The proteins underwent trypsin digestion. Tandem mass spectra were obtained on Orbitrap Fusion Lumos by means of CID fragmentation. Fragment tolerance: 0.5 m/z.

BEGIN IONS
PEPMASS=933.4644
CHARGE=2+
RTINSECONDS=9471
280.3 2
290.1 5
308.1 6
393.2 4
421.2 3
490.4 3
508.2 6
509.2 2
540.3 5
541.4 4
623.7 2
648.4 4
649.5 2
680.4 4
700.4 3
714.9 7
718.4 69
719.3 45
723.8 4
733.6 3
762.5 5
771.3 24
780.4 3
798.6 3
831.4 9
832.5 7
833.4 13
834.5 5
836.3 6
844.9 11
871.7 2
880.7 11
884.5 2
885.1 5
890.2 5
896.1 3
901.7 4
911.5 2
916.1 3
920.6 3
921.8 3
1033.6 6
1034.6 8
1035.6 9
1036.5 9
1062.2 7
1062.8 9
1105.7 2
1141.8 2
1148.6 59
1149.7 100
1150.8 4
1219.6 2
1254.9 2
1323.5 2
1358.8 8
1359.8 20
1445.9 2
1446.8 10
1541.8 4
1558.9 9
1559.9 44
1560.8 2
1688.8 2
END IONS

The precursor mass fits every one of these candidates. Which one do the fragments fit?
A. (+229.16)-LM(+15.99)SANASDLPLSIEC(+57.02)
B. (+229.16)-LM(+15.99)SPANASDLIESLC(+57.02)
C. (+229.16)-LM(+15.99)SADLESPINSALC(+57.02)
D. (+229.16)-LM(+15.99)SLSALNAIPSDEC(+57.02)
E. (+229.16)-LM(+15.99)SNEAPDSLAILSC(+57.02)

(A)

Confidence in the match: confident
Explained peaks:
ion	m/z
y2-H2O+	290.1
y2+	308.1
y3+	421.2
b2+	490.4
y4+	508.2
y4+ isotope	509.2
b4+	648.4
b4+ isotope	649.5
y6-H2O+	700.4
y6+	718.4
b5+	762.5
y7+	831.4
b6+	833.4
b6+ isotope	834.5
b7+	920.6
y9+	1033.6
b8+	1035.6
b9+	1148.6
b11+	1358.8
y13-NH3+	1359.8
b12+	1445.9
b13-NH3+	1541.8
b13+	1558.9